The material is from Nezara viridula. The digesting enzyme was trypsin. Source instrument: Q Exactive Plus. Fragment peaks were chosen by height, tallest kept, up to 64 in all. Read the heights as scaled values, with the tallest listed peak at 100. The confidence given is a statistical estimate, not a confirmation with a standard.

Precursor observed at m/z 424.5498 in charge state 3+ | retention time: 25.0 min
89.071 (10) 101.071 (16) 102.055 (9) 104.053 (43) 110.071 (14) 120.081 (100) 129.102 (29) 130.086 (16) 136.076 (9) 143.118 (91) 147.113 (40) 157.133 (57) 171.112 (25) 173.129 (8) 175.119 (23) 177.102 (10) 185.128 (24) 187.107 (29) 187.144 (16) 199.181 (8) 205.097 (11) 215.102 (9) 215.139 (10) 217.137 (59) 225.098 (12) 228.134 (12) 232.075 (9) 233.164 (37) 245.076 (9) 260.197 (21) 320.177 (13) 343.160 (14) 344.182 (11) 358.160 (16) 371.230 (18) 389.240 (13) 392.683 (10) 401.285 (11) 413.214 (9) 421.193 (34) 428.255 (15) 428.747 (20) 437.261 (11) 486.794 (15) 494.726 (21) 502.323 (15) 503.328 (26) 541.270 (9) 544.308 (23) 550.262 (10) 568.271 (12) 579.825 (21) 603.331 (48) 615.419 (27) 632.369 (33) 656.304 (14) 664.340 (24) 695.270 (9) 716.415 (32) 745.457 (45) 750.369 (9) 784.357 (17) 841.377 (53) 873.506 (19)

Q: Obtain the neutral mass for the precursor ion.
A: Neutral mass: 1270.628 Da; formula: (m/z − 1.00728) × 3.

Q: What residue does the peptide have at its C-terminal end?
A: The residue is lysine (K).

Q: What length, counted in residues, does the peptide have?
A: Residues: 12.

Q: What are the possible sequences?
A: GLLFGGADQHEK - secure, 99%

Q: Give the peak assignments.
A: 101.071 [Q immonium], 102.055 [E immonium], 110.071 [H immonium], 120.081 [F immonium], 129.102 [y1-H2O+], 130.086 [y1-NH3+], 143.118 [a2+], 147.113 [y1+], 171.112 [b2+], 392.683 [y7++], 413.214 [y3+], 421.193 [y8++], 494.726 [y9++], 541.270 [y4+], 656.304 [y5+], 784.357 [y7+], 841.377 [y8+]

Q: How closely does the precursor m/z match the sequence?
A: The theoretical value, m/z 424.5508, yields a relative error of -2.4 ppm.

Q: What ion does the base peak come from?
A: The peak at m/z 120.081 is assigned to F immonium, which represents the immonium ion of phenylalanine.

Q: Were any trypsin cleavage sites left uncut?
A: None.

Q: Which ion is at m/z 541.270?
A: m/z 541.270: y4+, the last 4 residues (QHEK), charge 1+.